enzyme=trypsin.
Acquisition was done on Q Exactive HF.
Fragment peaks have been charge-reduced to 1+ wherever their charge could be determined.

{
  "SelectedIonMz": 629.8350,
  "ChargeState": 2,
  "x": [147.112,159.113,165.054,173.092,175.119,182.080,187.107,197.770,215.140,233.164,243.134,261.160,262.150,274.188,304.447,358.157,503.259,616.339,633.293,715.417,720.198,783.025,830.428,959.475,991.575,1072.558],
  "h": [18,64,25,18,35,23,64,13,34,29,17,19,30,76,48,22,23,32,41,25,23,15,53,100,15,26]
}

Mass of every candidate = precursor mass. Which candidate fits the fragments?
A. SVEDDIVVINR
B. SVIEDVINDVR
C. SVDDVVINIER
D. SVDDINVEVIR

Best fit: B
Series b and y, matched ions: 3 for A, 9 for B, 3 for C and 3 for D.

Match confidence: very strong, 99%
Marked peaks: a2 159.11; y1 175.12; b2 187.11; int. IE-28 215.14; int. IE 243.13; y2 274.19; int. IED 358.16; y4 503.26; y5 616.34; y6 715.42; y7 830.43; y8 959.48; y9 1072.56